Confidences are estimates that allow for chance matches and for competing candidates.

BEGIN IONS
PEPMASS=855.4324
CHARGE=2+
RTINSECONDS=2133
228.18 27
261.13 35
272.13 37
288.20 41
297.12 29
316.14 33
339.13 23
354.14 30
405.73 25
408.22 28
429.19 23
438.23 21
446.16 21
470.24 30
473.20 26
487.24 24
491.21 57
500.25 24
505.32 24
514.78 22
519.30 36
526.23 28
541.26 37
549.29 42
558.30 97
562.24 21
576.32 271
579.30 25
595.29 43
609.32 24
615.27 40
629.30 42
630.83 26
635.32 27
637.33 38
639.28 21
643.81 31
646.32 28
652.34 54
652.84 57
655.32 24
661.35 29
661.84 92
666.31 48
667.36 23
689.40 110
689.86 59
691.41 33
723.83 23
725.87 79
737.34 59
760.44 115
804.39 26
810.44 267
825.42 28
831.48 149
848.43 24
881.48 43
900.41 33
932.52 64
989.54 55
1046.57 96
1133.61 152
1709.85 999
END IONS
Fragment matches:
| m/z | ion |
|---|---|
| 288.20 | y2+ +LR |
| 810.44 | y8+ |
| 405.73 | y8++ |
| 881.48 | y9+ +A |
| 689.86 | y14++ |
| 261.13 | b2+ +YP |
| 500.25 | b5+ +APA |
| 629.30 | b6+ +E |
| 900.41 | b9+ +EAA |
| 1709.85 | prec+ |
Possible sequences:
- YPAPAEEAAPPAAADLR	0.90
Modified residues: none | Cleavages seen: 7 of 16 | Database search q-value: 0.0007 | Protein's organism: Chlamydomonas reinhardtii | Precursor neutral mass: 1708.850 Da | Residues the ladder does not order: Y1-P2, P4-A5, E7-A8, P10-D15, L16-R17

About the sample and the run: Sample organism: Chlamydomonas reinhardtii. Sample details: material: purified mitochondria; extract: immunoprecipitation eluate. Digestion was done with trypsin. The instrument in this experiment was Q Exactive.